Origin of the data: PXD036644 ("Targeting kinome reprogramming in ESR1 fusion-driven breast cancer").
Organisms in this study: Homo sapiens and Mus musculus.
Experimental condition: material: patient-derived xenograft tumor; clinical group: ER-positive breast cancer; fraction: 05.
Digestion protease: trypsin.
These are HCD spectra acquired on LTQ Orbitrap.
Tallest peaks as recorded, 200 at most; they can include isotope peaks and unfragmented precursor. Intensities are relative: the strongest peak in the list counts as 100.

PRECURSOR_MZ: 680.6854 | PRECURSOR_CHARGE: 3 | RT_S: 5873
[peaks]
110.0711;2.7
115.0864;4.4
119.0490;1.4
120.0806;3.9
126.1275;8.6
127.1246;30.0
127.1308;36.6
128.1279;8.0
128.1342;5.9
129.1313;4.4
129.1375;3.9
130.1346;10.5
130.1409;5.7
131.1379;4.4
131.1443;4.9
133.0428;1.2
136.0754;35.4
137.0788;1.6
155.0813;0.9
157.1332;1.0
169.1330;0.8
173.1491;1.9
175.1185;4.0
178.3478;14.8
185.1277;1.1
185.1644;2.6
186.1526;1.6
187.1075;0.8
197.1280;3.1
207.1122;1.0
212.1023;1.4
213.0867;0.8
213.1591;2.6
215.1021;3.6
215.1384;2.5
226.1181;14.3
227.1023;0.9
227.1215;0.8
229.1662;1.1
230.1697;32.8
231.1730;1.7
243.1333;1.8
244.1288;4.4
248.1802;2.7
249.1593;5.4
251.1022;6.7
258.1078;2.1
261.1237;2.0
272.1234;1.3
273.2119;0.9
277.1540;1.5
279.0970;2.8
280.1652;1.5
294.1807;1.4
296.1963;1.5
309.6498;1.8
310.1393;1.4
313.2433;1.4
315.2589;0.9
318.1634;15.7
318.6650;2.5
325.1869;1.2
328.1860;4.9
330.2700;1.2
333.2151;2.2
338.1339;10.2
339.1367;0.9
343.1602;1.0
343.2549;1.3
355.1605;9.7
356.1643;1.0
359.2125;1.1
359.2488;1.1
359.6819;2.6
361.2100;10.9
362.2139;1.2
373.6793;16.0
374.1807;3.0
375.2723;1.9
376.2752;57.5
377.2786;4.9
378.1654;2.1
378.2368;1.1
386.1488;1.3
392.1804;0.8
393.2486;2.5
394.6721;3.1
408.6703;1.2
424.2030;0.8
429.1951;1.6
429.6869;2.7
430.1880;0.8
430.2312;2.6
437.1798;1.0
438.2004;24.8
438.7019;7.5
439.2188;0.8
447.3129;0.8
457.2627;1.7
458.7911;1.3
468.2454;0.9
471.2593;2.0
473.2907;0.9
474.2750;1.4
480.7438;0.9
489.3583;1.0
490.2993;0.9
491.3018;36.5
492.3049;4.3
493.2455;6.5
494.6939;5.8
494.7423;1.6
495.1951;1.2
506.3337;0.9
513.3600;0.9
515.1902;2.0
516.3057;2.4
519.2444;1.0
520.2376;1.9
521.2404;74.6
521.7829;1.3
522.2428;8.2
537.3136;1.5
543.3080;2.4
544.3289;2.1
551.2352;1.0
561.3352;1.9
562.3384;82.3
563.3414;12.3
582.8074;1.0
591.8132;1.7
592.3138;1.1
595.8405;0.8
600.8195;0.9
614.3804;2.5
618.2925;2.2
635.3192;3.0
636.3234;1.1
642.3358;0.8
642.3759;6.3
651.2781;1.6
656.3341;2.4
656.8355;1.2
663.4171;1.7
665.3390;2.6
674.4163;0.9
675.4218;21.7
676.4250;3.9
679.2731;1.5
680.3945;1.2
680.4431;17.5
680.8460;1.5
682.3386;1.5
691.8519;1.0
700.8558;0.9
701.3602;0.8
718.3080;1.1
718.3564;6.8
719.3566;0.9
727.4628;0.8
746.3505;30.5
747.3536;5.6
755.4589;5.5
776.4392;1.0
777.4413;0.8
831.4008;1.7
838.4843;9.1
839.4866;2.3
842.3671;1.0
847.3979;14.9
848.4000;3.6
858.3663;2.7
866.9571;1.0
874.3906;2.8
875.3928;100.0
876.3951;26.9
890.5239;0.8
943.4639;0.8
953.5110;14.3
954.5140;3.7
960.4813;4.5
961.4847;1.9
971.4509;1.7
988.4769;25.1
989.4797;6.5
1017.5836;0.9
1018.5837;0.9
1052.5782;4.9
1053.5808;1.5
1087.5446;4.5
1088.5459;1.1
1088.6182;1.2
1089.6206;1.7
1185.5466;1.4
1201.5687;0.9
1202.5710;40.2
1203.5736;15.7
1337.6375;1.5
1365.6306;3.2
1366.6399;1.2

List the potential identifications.
#1 (tmt)-MC(cam)PQEIVDYIADK(tmt), very high

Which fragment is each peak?
126.1275 reporter; 127.1246 reporter; 127.1308 reporter; 128.1279 reporter; 128.1342 reporter; 129.1313 reporter; 129.1375 reporter; 130.1346 reporter; 130.1409 reporter; 131.1379 reporter; 131.1443 reporter; 133.0428 imm C(cam); 136.0754 imm Y; 137.0788 imm Y isotope; 157.1332 internal-IA-CO; 185.1277 internal-IA; 185.1644 internal-IV-CO; 187.1075 internal-VD-CO; 213.1591 internal-IV; 215.1021 internal-VD; 215.1384 internal-EI-CO; 226.1181 internal-PQ; 227.1215 internal-PQ isotope; 230.1697 intact tag; 231.1730 intact tag isotope; 243.1333 internal-EI; 249.1593 internal-YI-CO; 251.1022 internal-DY-CO; 258.1078 internal-QE; 277.1540 internal-YI; 279.0970 internal-DY; 328.1860 internal-IVD; 333.2151 a1; 355.1605 internal-PQE; 356.1643 internal-PQE isotope; 359.2488 y1-NH3; 361.2100 b1; 362.2139 b1 isotope; 376.2752 y1; 377.2786 y1 isotope; 378.1654 internal-VDY; 386.1488 internal-C(cam)PQ; 392.1804 internal-DYI; 468.2454 internal-PQEI; 473.2907 y2-H2O; 474.2750 y2-NH3; 491.3018 y2; 492.3049 y2 isotope; 493.2455 a2; 515.1902 internal-C(cam)PQE; 521.2404 b2; 522.2428 b2 isotope; 544.3289 y3-H2O; 562.3384 y3; 563.3414 y3 isotope; 618.2925 b3; 675.4218 y4; 676.4250 y4 isotope; 682.3386 internal-PQEIVD; 718.3564 a4; 719.3566 a4 isotope; 746.3505 b4; 747.3536 b4 isotope; 838.4843 y5; 839.4866 y5 isotope; 847.3979 a5; 848.4000 a5 isotope; 858.3663 b5-NH3; 875.3928 b5; 876.3951 b5 isotope; 953.5110 y6; 954.5140 y6 isotope; 960.4813 a6; 961.4847 a6 isotope; 971.4509 b6-NH3; 988.4769 b6; 989.4797 b6 isotope; 1052.5782 y7; 1053.5808 y7 isotope; 1087.5446 b7; 1088.5459 b7 isotope; 1185.5466 b8-NH3; 1202.5710 b8; 1203.5736 b8 isotope; 1337.6375 a9; 1365.6306 b9; 1366.6399 b9 isotope

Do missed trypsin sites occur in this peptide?
The peptide contains none.